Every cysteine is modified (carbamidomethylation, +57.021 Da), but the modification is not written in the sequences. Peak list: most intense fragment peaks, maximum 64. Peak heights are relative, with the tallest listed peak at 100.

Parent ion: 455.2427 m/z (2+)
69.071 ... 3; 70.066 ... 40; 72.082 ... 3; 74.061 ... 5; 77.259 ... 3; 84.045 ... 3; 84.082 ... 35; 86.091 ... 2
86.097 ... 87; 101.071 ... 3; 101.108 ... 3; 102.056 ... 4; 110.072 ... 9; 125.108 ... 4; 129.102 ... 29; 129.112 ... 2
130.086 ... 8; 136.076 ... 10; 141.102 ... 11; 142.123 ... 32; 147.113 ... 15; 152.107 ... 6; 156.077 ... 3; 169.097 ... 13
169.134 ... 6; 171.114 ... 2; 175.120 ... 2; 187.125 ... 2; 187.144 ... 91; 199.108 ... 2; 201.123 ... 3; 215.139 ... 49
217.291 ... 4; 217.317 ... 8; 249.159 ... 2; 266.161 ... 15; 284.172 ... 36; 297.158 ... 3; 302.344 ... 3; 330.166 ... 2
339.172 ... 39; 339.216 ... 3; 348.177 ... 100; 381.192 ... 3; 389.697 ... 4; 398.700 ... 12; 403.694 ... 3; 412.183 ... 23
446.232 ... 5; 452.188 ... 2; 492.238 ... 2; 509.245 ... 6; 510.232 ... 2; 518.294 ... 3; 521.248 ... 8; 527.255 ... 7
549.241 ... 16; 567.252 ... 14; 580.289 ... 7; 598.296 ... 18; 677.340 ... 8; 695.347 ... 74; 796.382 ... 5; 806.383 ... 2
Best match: ITPAQDHK
Match confidence: almost certain
Chemical formula: C39H64N12O13
Theoretical neutral mass: 908.4716 Da
Precursor error: -0.8 ppm
Intensity explained: 84%
Cleavages seen: 6 of 7
Residues the ladder does not order: Q5-D6
Peaks accounted for:
* 70.066 = imm(P)
* 74.061 = imm(T)
* 84.045 = imm(Q-NH3)
* 84.082 = imm(K-NH3)
* 86.097 = imm(L/I)
* 101.071 = imm(Q)
* 101.108 = imm(K)
* 110.072 = imm(H)
* 129.102 = y1-H2O
* 130.086 = y1-NH3
* 141.102 = internal-PA-CO
* 147.113 = y1
* 169.097 = internal-PA
* 171.114 = internal-TP-CO
* 187.144 = a2
* 199.108 = internal-TP
* 215.139 = b2
* 266.161 = y2-H2O
* 284.172 = y2
* 297.158 = internal-PAQ
* 339.172 = y6-H2O²⁺
* 348.177 = y6²⁺
* 381.192 = y3-H2O
* 389.697 = y7-H2O²⁺
* 398.700 = y7²⁺
* 412.183 = internal-PAQD
* 452.188 = internal-AQDH
* 509.245 = y4-H2O
* 510.232 = y4-NH3
* 527.255 = y4
* 549.241 = internal-PAQDH
* 580.289 = y5-H2O
* 598.296 = y5
* 677.340 = y6-H2O
* 695.347 = y6

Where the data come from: Derived from Giardia duodenalis assemblage B. The sample: strain: WBC6; material: trophozoites; genotype: wild type (untransfected); medium: modified TYI-S-33. Peptides were generated by digestion with trypsin. Fragment spectra were generated by HCD and measured on Q Exactive HF.